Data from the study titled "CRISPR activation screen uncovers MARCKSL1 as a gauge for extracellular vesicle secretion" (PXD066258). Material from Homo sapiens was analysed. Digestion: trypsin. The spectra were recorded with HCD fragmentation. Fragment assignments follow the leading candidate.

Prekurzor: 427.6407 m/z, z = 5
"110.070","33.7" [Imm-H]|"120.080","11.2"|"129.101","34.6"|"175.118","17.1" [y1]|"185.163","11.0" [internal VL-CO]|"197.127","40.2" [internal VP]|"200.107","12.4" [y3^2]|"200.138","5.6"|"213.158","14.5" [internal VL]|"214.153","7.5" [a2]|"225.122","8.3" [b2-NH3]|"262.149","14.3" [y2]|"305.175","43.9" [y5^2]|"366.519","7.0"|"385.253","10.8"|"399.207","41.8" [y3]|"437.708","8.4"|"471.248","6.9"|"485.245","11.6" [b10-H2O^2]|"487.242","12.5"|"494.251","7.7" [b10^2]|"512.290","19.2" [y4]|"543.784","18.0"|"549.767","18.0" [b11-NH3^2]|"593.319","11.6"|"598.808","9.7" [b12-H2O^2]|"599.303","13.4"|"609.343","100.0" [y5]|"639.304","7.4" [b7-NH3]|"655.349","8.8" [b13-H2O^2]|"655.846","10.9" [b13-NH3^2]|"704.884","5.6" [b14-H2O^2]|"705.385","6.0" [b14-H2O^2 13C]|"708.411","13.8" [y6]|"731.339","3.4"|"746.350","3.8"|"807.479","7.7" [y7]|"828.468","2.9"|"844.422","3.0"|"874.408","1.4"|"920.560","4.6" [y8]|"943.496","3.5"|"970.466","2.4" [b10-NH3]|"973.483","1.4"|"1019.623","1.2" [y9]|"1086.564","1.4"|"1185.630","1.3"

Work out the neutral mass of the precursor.
2133.167 Da, where the mass equals 5 times (m/z − 1.00728).

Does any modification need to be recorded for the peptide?
Nope.

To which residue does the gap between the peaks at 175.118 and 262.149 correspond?
The separation is 87.031, consistent with serine (S) at residue mass 87.032.

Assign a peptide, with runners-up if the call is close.
QLGGKDGPPHQVLVVPLHSR (0.99)

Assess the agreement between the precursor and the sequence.
Taking 427.6434 as the calculated m/z, the error equals -6.4 ppm.